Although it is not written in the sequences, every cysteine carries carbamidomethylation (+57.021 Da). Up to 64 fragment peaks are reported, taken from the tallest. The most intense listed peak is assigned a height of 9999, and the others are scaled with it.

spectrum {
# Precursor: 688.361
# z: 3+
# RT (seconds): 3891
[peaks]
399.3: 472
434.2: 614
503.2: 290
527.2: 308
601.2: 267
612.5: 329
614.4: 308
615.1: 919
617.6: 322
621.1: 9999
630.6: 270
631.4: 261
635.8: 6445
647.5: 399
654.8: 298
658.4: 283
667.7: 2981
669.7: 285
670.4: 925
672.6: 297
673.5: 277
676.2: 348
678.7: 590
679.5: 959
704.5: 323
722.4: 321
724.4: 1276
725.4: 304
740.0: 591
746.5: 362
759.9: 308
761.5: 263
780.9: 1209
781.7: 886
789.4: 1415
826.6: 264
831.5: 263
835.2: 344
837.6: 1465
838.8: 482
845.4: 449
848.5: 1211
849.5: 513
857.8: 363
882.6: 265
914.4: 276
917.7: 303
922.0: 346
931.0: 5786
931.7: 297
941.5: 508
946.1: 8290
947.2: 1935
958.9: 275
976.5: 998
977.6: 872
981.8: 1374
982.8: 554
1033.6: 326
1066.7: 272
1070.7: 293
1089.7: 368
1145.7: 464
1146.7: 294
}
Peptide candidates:
1) TTPSVVAFKN(+0.98)GETQVGEVAK (90%)
PTMs: deamidation on N10 | Elemental formula: C90H147N23O32 | Monoisotopic mass: 2062.0583 Da | Explained intensity: 37% | Backbone bonds with an ion: 9 of 19 | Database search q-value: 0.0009 | From protein: Chaperone protein DnaK (dnaK, A6QHC3) | Protein's organism: Staphylococcus aureus | Order not shown by the fragments: S4-V5, F8-E12, Q14-V15, G16-K20
Peak identities:
621.1  y18^3+
931.0  y18^2+
667.7  b13^2+
789.4  y15^2+
981.8  y19^2+
615.1  y18-18^3+
740.0  y14^2+
704.5  y13^2+
503.2  y5
882.6  y17^2+
831.5  y8

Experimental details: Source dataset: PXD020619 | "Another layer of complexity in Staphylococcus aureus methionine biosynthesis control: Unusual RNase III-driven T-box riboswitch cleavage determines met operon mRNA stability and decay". The material is from Staphylococcus aureus subsp. aureus str. Newman. Experimental condition: strain: Newman; material: cells; medium: chemically defined medium without methionine; treatment: methionine addition after methionine deprivation; dose: 10 mM methionine; time: 240 min after methionine addition; method: Orbitrap Elite, label-free. Proteolysis was carried out with trypsin. The fragmentation method was CID. Fragment tolerance: 0.5 m/z.